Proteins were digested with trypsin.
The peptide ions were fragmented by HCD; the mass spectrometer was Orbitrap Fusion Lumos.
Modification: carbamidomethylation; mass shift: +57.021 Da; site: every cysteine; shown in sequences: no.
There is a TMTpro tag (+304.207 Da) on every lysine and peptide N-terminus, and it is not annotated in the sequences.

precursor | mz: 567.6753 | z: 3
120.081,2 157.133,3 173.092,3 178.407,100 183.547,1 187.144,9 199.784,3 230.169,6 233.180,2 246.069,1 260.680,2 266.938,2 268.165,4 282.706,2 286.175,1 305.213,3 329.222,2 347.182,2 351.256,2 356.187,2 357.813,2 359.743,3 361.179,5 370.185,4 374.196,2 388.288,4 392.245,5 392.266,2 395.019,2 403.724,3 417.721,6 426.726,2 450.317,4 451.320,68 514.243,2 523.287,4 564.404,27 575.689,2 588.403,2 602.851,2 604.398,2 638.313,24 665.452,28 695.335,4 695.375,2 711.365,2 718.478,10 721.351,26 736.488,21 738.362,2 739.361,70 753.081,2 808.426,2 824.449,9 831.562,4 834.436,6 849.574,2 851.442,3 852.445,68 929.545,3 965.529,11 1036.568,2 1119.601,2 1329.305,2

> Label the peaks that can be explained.
173.09 (internal-AT), 268.17 (internal-LAT-H2O), 282.71 (y2^2), 286.18 (internal-LAT), 305.21 (tag ion), 359.74 (y4-H2O^2), 392.25 (b1), 451.32 (y1), 523.29 (b2), 564.40 (y2), 638.31 (b3), 665.45 (y3), 711.37 (a4), 718.48 (y4-H2O), 721.35 (b4-H2O), 736.49 (y4), 739.36 (b4), 824.45 (a5), 831.56 (y5-H2O), 834.44 (b5-H2O), 849.57 (y5), 852.45 (b5), 965.53 (b6), 1036.57 (b7), 1119.60 (b8-H2O)

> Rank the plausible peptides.
SMDTLLATLK - confident, 99%

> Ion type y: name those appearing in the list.
y1, y2, y3, y4 and y5.

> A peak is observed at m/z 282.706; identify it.
The annotation at m/z 282.706 is y2^2, which stands for the last 2 residues (LK), charge 2+.

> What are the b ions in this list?
b1, b2, b3, b4, b5, b6 and b7.